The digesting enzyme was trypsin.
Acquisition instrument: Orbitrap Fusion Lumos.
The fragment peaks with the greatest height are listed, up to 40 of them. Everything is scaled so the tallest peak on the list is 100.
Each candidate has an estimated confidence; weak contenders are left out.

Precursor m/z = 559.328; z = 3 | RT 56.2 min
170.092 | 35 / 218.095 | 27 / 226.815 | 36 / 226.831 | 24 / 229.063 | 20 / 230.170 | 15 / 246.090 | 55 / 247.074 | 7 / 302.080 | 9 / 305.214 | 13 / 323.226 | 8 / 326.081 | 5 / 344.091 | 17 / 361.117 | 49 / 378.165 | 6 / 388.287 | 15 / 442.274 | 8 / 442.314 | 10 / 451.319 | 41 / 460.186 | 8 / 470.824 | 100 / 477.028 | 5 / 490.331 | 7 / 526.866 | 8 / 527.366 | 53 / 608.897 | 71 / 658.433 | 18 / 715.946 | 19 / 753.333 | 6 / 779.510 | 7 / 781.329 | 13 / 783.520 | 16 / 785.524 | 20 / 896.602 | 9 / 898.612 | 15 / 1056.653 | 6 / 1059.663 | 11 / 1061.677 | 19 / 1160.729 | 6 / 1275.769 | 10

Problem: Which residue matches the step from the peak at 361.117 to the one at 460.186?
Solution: gap=99.069; residue=valine (V); residue mass=99.068

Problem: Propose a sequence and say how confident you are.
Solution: NMDVYLGK(tmtpro)K(tmtpro) (very strong, 99%)

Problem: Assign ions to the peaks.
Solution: 470.824 = y(3)++, 608.897 = y(5)++, 246.090 = b(2), 527.366 = y(4)++, 361.117 = b(3), 451.319 = y(1), 218.095 = a(2), 229.063 = b(2)-NH3, 715.946 = y(7)++, 658.433 = y(6)++, 344.091 = b(3)-NH3, 305.214 = intact tag, 442.314 = y(2)++, 460.186 = b(4), 247.074 = internal MD, 490.331 = internal GK(tmtpro), 378.165 = internal DVY

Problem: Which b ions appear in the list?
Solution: b2, b3 and b4.

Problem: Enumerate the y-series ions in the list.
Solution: y1, y2, y3, y4, y5, y6 and y7.